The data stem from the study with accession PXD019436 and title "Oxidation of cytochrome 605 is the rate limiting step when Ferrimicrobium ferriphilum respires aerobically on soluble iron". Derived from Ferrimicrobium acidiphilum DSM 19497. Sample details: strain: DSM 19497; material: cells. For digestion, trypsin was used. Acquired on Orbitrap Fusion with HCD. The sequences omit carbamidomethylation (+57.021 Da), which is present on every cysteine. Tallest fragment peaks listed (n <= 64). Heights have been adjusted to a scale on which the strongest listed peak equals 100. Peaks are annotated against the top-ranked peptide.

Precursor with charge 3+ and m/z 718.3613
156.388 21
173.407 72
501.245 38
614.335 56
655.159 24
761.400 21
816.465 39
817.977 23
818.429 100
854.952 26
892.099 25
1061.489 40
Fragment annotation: y3 +YYR (501.245); y4 +L (614.335); y5 +F (761.400); y6 +G (818.429); y8 +DQ (1061.489); b8 (816.465)
Hits:
- GKIYGSPLFEDQGFLYYR | 90%
PTMs: none | Calculated mass: 2152.0629 Da | Intensity explained: 61% | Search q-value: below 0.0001 | Source protein: Putative ABC transporter-binding protein (FEAC_27220, A0A0D8FQH5) | Organism: Ferrimicrobium acidiphilum | Observed mass: 2152.062 Da | Residues the ladder does not order: G1-L8, F9-E10, D11-Q12, Y16-R18